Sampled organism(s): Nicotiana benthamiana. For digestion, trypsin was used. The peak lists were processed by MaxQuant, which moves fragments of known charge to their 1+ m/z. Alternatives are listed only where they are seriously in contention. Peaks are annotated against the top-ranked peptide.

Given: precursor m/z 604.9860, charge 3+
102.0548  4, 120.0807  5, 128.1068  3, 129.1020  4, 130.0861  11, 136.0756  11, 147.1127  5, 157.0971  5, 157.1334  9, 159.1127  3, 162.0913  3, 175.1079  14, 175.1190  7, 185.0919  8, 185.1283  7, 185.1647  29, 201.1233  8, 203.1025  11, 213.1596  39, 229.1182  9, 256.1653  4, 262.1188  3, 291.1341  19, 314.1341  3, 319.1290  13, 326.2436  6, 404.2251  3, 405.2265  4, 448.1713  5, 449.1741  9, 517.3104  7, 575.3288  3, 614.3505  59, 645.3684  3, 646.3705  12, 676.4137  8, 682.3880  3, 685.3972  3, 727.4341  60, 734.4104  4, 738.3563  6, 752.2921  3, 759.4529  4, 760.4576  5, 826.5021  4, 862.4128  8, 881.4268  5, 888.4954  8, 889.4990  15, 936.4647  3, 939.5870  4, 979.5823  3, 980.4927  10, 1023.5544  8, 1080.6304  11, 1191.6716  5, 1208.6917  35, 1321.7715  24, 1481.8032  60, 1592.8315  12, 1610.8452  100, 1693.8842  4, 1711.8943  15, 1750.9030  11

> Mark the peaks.
mz,ion
102.0548,imm. E
120.0807,imm. F
175.1079,a2
175.1190,y1
185.0919,b2-H2O
203.1025,b2
314.1341,b3-H2O
405.2265,int TFR
676.4137,y6
979.5823,y8
1080.6304,y9
1191.6716,y10-NH3
1208.6917,y10
1321.7715,y11
1481.8032,y12
1592.8315,y13-H2O
1610.8452,y13
1693.8842,y14-H2O
1711.8943,y14

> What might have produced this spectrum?
TTEC[Carbamidomethyl]LQTFRPPPPLR
ID confidence: 99%